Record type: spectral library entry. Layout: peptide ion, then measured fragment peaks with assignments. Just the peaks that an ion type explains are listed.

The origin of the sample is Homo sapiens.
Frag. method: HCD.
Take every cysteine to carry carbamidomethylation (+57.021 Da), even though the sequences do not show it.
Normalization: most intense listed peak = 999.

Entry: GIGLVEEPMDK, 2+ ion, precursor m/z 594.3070
129.10 ... 65 <y1-H2O>
130.09 ... 56 <y1-NH3>
143.12 ... 999 <a2>
147.11 ... 60 <y1>
171.11 ... 354 <b2>
201.12 ... 112 <internal VE-CO>
228.14 ... 628 <b3>
229.12 ... 54 <internal VE>
244.13 ... 28 <y2-H2O>
259.09 ... 30 <internal EE>
262.14 ... 178 <y2>
344.13 ... 163 <internal PMD>
393.18 ... 109 <y3>
472.22 ... 55 <y4-H2O>
490.24 ... 848 <y4>
585.30 ... 128 <parent-H2O^2>
601.27 ... 124 <y5-H2O>
619.28 ... 197 <y5>
730.31 ... 153 <y6-H2O>
748.32 ... 344 <y6>
847.39 ... 641 <y7>
1017.50 ... 375 <y9>
Reliability: 0.99

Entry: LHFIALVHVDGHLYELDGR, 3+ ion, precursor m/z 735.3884
110.07 ... 451 <immonium H>
120.08 ... 29 <immonium F>
158.09 ... 28 <y1-NH3>
185.13 ... 33 <internal IA>
209.14 ... 28 <internal VH-CO>
223.15 ... 179 <a2>
232.14 ... 661 <y2>
233.16 ... 95 <internal FI-CO>
237.13 ... 117 <internal VH>
251.15 ... 999 <b2>
257.14 ... 59 <internal HF-CO>
261.16 ... 90 <internal FI>
285.13 ... 105 <internal HF>
298.21 ... 60 <internal IAL>
332.19 ... 133 <internal FIA>
350.22 ... 31 <internal LVH>
352.16 ... 30 <internal HVD>
380.20 ... 110 <b3-H2O>
398.22 ... 378 <b3>
421.25 ... 32 <internal ALVH>
460.25 ... 113 <y4>
582.34 ... 78 <b5>
589.29 ... 90 <y5>
695.42 ... 35 <b6>
705.84 ... 167 <y12^2>
706.34 ... 175 <y12^2 isotope>
752.35 ... 245 <y6>
755.37 ... 103 <y13^2>
847.44 ... 108 <y15^2>
865.43 ... 116 <y7>
903.98 ... 28 <y16^2>
977.51 ... 161 <y17^2>
1002.50 ... 65 <y8>
1059.51 ... 223 <y9>
1174.55 ... 214 <y10>
1273.60 ... 140 <y11>
1410.67 ... 152 <y12>
Reliability: 0.99

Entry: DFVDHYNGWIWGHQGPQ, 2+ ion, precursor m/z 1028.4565
110.07 ... 457 <immonium H>
195.09 ... 86 <internal GH>
225.10 ... 79 <internal DH-CO>
235.11 ... 244 <a2>
244.13 ... 918 <y2>
253.09 ... 206 <internal DH>
263.10 ... 207 <b2>
266.12 ... 207 <internal HQ>
301.15 ... 287 <y3>
323.14 ... 259 <internal GHQ>
411.20 ... 291 <y4-H2O>
412.18 ... 119 <y4-NH3>
429.21 ... 425 <y4>
509.22 ... 92 <internal WGHQ>
566.26 ... 567 <y5>
586.26 ... 441 <a5>
606.27 ... 63 <y6-NH3>
614.26 ... 727 <b5>
623.29 ... 963 <y6>
749.32 ... 245 <a6>
777.31 ... 476 <b6>
790.36 ... 410 <y13^2>
792.35 ... 76 <y7-NH3>
809.36 ... 866 <y7>
814.36 ... 98 <b13^2>
847.87 ... 121 <y14^2>
878.39 ... 367 <b14^2>
878.88 ... 432 <b14^2 isotope>
891.36 ... 259 <b7>
897.40 ... 68 <y15^2>
898.38 ... 113 <b15-NH3^2>
905.41 ... 67 <y8-NH3>
906.89 ... 381 <b15^2>
922.44 ... 454 <y8>
948.38 ... 334 <b8>
970.94 ... 99 <y16^2>
1019.45 ... 229 <parent-H2O^2>
1019.95 ... 999 <parent-NH3^2>
1106.46 ... 308 <a9>
1117.44 ... 186 <b9-NH3>
1134.45 ... 532 <b9>
1165.54 ... 293 <y10>
1247.55 ... 497 <b10>
1279.60 ... 450 <y11>
1433.62 ... 360 <b11>
1442.64 ... 280 <y12>
1490.63 ... 244 <b12>
1627.70 ... 188 <b13>
1755.75 ... 103 <b14>
Reliability: 0.99

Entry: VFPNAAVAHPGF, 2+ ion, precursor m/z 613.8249
110.07 ... 132 <immonium H>
120.08 ... 831 <immonium F>
155.08 ... 108 <internal PG>
184.11 ... 75 <internal PN-CO>
209.10 ... 95 <internal AH>
212.10 ... 595 <internal PN>
219.15 ... 704 <a2>
235.12 ... 83 <internal HP>
247.15 ... 96 <b2>
283.14 ... 427 <internal PNA>
308.17 ... 107 <internal VAH>
320.16 ... 999 <y3>
354.18 ... 138 <internal PNAA>
379.21 ... 217 <internal AVAH>
457.23 ... 145 <y4>
490.76 ... 486 <y10^2>
528.26 ... 167 <y5>
564.30 ... 183 <y11^2>
627.33 ... 159 <y6>
698.37 ... 464 <y7>
769.40 ... 462 <y8>
883.44 ... 410 <y9>
980.49 ... 135 <y10>
Reliability: 0.99

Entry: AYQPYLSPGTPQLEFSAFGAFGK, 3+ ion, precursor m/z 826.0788
120.08 ... 365 <immonium F>
129.10 ... 369 <y1-H2O>
136.08 ... 891 <immonium Y>
147.11 ... 154 <y1>
155.08 ... 200 <internal PG>
204.13 ... 516 <y2>
207.11 ... 856 <a2>
226.12 ... 732 <internal QP>
233.13 ... 413 <internal PY-CO>
235.11 ... 472 <b2>
256.13 ... 236 <internal PGT>
261.12 ... 540 <internal PY>
292.13 ... 433 <internal YQ>
339.20 ... 269 <internal PQL>
343.16 ... 264 <internal SPGT>
351.20 ... 714 <y3>
363.17 ... 512 <b3>
374.21 ... 550 <internal PYL>
422.24 ... 225 <y4>
461.24 ... 375 <internal PYLS>
468.25 ... 309 <internal PQLE>
479.26 ... 772 <y5>
594.33 ... 149 <internal PGTPQL>
626.33 ... 739 <y6>
697.37 ... 615 <y7>
699.86 ... 867 <y13^2>
736.37 ... 838 <b6>
741.38 ... 196 <y14-H2O^2>
784.40 ... 915 <y8>
805.39 ... 329 <b7-H2O>
818.41 ... 543 <y16-H2O^2>
823.40 ... 671 <b7>
870.93 ... 601 <y17^2>
931.47 ... 999 <y9>
1048.53 ... 202 <y20-H2O^2>
1060.51 ... 798 <y10>
1078.52 ... 221 <b10>
1173.60 ... 490 <y11>
1398.71 ... 385 <y13>
1399.71 ... 431 <y13 isotope>
Reliability: 0.99

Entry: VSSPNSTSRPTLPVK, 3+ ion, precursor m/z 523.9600
129.10 ... 191 <y1-H2O>
130.09 ... 157 <y1-NH3>
147.11 ... 243 <y1>
159.11 ... 245 <a2>
169.10 ... 126 <b2-H2O>
169.13 ... 64 <internal PV-CO>
184.11 ... 32 <internal PN-CO>
187.11 ... 173 <b2>
197.13 ... 37 <internal PV>
212.10 ... 48 <internal PN>
246.18 ... 31 <y2>
256.13 ... 128 <b3-H2O>
343.23 ... 461 <y3>
432.91 ... 387 <y12^3>
449.28 ... 43 <y8^2>
461.93 ... 44 <y13^3>
543.32 ... 329 <y10^2>
600.34 ... 303 <y11^2>
648.87 ... 999 <y12^2>
683.38 ... 66 <y13-H2O^2>
692.38 ... 848 <y13^2>
735.90 ... 786 <y14^2>
1085.63 ... 71 <y10>
Reliability: 0.99